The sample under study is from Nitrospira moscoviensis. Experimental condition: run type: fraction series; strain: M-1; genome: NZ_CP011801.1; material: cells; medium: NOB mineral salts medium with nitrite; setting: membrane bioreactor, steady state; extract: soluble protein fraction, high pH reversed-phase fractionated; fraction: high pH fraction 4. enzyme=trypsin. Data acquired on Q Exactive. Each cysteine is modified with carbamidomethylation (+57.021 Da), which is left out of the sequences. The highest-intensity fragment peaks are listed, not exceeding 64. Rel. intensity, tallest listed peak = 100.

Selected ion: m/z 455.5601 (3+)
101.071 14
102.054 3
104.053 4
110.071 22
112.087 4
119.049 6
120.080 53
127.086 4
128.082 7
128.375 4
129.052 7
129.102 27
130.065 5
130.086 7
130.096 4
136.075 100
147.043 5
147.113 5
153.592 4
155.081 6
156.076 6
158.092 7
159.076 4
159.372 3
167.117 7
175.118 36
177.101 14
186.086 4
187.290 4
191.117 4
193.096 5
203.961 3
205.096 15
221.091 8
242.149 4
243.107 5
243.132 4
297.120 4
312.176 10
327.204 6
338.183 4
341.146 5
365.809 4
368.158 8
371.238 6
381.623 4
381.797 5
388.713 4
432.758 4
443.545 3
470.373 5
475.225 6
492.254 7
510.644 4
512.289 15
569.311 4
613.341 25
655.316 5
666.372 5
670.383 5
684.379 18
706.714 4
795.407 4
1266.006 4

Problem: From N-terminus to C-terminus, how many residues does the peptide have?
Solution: It contains 12 residues.

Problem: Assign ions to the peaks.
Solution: 101.07 (imm. Q), 110.07 (imm. H), 112.09 (imm. R-NH3), 120.08 (imm. F), 136.08 (imm. Y), 158.09 (y1-NH3), 175.12 (y1), 177.10 (int GF-CO), 186.09 (int AN), 193.10 (a2), 205.10 (int GF), 221.09 (b2), 243.11 (int NQ), 312.18 (y2), 338.18 (int SIH), 368.16 (b3), 512.29 (y4), 613.34 (y5), 666.37 (y6-H2O), 684.38 (y6), 795.41 (y7-NH3)

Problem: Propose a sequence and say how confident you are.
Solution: YGFANQATSIHR (confidence 0.99)

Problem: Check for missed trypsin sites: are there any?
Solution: Zero missed sites.

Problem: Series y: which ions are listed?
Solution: y1, y2, y4, y5 and y6.

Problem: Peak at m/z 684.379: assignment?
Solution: The ion observed at m/z 684.379 is y6. It represents the last 6 residues (ATSIHR), charge 1+.